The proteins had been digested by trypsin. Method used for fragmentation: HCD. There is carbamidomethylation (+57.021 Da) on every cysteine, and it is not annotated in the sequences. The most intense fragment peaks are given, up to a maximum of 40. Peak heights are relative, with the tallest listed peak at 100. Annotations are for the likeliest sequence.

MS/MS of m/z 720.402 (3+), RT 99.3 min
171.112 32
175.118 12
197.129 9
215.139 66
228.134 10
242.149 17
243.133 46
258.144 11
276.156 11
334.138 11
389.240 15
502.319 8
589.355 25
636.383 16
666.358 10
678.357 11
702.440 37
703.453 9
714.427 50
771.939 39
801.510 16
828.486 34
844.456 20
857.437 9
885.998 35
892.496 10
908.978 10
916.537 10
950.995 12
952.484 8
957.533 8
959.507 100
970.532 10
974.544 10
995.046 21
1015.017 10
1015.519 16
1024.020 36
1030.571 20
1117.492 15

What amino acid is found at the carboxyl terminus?
Residue: arginine (R).

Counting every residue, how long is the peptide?
21 amino acid residues.

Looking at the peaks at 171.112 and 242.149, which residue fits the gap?
That is a gap of 71.037, so it matches alanine (A) (residue mass 71.037).

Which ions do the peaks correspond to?
b2 171.11 | y1 175.12 | b3 242.15 | internal AFD 334.14 | y12 2+ 636.38 | y14 2+ 714.43 | y15 2+ 771.94 | y16 2+ 828.49 | y17 2+ 886.00 | y9-NH3 957.53 | y9 974.54 | y19 2+ 995.05 | y20 2+ 1030.57

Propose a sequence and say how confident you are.
VAAFDLDGVLALPSIAGAFRR (99%)
Looks chimeric with: IETELRDICNDVLSLLEK, 3+, precursor 720.71. Ions: b2 243.13 | y2 276.16 | y3 389.24 | y4 502.32 | y5 589.36 | y6 702.44 | y7 801.51 | b7 857.44 | y8 916.54